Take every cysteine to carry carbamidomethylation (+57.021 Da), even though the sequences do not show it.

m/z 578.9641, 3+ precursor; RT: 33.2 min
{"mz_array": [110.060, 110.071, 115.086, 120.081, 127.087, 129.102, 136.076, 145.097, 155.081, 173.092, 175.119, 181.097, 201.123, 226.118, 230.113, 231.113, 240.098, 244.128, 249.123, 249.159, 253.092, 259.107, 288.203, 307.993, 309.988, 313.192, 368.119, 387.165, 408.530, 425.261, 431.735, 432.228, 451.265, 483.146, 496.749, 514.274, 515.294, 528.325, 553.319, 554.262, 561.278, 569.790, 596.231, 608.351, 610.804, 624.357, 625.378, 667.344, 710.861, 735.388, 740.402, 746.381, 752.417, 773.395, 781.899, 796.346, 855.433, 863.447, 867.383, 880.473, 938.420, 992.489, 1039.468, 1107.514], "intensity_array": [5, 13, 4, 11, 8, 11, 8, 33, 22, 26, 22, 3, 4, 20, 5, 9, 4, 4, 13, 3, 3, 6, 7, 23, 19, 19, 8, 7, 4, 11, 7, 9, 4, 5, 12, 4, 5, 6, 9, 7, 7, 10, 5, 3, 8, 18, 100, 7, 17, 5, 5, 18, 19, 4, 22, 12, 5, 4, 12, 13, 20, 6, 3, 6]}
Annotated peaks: 175.119 -> y1 +R, 528.325 -> y4 +PQK, 625.378 -> y5 +P, 313.192 -> y5 2+, 740.402 -> y6 +D, 855.433 -> y7 +D, 992.489 -> y8 +H, 496.749 -> y8 2+, 1107.514 -> y9 +D, 554.262 -> y9 2+, 610.804 -> y10 2+ +L, 667.344 -> y11 2+ +L, 710.861 -> y12 2+ +S, 746.381 -> y13 2+ +A, 781.899 -> y14 2+ +A, 173.092 -> b2 +AT, 244.128 -> b3 +A, 608.351 -> y5-NH3, 155.081 -> b2-H2O, 226.118 -> b3-H2O, 145.097 -> a2, 201.123 -> SL internal, 230.113 -> AAS internal, 253.092 -> DH internal, 368.119 -> DHD internal, 451.265 -> PPQK internal, 483.146 -> DHDD internal, 110.071 -> immonium H
Leading candidate: ATAASLLDHDDPPQKR [99%]
PTMs: none | Calculated monoisotopic mass: 1733.8697 Da | Precursor mass error: +0.5 ppm | Explained intensity: 56% | Backbone bonds with an ion: 12 of 15 | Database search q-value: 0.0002 | Order not shown by the fragments: A1-T2, P13-K15
Probably mixed in: EFQQAQHLR [z=2] - 288.203 -> y2, 425.261 -> y3, 553.319 -> y4, 624.357 -> y5, 752.417 -> y6, 880.473 -> y7

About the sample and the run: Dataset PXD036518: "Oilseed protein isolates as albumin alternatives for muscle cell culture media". Conditions of this sample: organism: Brassica napus; material: rapeseed protein isolate; extract: alkaline extraction, acid precipitation, soluble at pH 7.2, ultrafiltration 3 kDa. Protein digestion was performed with trypsin. Precursors were fragmented using HCD; instrument: Orbitrap Exploris 480.